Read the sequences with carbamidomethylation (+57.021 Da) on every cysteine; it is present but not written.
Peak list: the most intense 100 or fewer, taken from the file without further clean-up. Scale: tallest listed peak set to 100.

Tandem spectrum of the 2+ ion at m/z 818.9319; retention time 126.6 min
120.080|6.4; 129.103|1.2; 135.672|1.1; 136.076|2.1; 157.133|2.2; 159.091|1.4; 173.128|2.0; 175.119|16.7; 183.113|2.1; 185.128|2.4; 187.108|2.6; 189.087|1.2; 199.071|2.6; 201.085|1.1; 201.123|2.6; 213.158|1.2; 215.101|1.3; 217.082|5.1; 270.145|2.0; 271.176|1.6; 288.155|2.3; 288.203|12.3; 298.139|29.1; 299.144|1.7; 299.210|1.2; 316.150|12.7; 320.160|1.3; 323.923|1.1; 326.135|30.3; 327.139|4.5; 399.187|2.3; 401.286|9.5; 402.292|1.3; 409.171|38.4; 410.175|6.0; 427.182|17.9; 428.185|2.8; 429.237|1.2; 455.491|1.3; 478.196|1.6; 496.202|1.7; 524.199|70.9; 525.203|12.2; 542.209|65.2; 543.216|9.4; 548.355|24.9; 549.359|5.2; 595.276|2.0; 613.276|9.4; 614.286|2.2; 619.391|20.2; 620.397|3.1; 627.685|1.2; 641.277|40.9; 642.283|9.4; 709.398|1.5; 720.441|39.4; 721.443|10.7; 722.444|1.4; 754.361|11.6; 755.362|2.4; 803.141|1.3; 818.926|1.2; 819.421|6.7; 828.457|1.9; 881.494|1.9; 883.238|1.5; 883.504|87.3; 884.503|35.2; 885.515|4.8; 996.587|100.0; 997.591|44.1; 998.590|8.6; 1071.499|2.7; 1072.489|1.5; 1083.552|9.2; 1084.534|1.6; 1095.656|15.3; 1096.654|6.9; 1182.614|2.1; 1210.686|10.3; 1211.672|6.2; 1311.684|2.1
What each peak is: 120.08 (immonium F), 136.08 (immonium Y), 173.13 (internal-VT-CO), 175.12 (y1), 183.11 (internal-VT-H2O), 187.11 (internal-DV-CO), 189.09 (internal-TD-CO), 199.07 (a2), 201.12 (internal-VT), 213.16 (internal-VL), 215.10 (internal-DV), 217.08 (internal-TD), 271.18 (y2-NH3), 288.20 (y2), 298.14 (a3), 299.14 (a3 iso1), 316.15 (internal-DVT), 320.16 (internal-TAF), 326.14 (b3), 327.14 (b3 iso1), 399.19 (a4), 401.29 (y3), 402.29 (y3 iso1), 409.17 (b4-H2O), 410.18 (b4-H2O iso1), 427.18 (b4), 428.19 (b4 iso1), 429.24 (internal-TDVL), 524.20 (b5-H2O), 525.20 (b5-H2O iso1), 542.21 (b5), 543.22 (b5 iso1), 548.36 (y4), 549.36 (y4 iso1), 619.39 (y5), 620.40 (y5 iso1), 641.28 (b6), 642.28 (b6 iso1), 720.44 (y6), 721.44 (y6 iso1), 722.44 (y6 iso2), 754.36 (b7), 755.36 (b7 iso1), 883.50 (y7), 884.50 (y7 iso1), 885.52 (y7 iso2), 996.59 (y8), 997.59 (y8 iso1), 998.59 (y8 iso2), 1071.50 (b10-H2O), 1072.49 (b10-NH3), 1095.66 (y9), 1096.65 (y9 iso1), 1210.69 (y10)
Likeliest peptide: [Gln->pyro-Glu]-QDVTDVLYTAFILR - confident, 99%
Modified residues: cyclisation to pyroglutamate on the N-terminus | Chemical formula: C76H117N17O23 | Theoretical neutral mass: 1635.8508 Da | Precursor mass error: -1.0 ppm | Intensity explained: 92% | Protein match: Flagellar protein FliL (fliL, P0ABY0) | Protein's organism: Escherichia coli | Measured neutral mass: 1635.849 Da | Order taken from the database: Q1-V3

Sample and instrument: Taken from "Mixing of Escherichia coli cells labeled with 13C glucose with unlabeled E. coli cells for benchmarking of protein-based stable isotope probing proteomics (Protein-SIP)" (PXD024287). Species sampled: Escherichia coli. Proteins were proteolysed with trypsin. Instrument: Q Exactive Plus; fragmentation: HCD.